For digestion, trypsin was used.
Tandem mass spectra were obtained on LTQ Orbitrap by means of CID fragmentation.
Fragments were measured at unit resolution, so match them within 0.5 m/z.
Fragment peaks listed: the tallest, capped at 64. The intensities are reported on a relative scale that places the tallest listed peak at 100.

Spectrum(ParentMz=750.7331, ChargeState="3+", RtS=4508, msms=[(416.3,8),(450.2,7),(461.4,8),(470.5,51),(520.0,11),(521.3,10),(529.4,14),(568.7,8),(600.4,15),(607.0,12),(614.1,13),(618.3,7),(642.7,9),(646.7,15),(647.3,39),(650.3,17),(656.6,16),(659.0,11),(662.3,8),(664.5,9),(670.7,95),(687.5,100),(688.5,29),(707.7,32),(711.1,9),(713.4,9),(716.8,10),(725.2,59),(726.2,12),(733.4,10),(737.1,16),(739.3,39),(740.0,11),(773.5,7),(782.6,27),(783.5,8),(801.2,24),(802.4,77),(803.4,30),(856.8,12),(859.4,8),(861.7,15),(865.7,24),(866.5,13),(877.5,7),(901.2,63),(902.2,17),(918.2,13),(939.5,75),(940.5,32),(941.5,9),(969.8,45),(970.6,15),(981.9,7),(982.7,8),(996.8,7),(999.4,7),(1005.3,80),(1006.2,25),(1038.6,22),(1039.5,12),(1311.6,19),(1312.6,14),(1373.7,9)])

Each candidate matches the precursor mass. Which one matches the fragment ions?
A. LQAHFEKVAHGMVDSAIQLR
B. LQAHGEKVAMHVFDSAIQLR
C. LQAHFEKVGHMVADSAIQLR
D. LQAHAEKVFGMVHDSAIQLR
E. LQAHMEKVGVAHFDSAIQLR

Candidate D, LQAHAEKVFGMVHDSAIQLR.

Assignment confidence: 99%
Fragment matches:
416.3: y3
450.2: b4
470.5: y8^2
521.3: b5
529.4: y4
600.4: y5
607.0: b11^2
614.1: y11^2
650.3: b6
656.6: b12^2
670.7: y18^3
687.5: y6 or y12^2
725.2: b13^2
737.1: y13^2
773.5: b14-H2O^2
782.6: b14^2
801.2: y14^2
802.4: y7
803.4: y7 M+1
859.4: b8-H2O
861.7: b16^2
865.7: y15^2
877.5: b8
901.2: y16^2
918.2: b17^2
939.5: y8
940.5: y8 M+1
969.8: y17^2
981.9: b18^2
1005.3: y18^2
1038.6: y9
1039.5: y9 M+1
1311.6: b12
1312.6: b12 M+1
1373.7: y12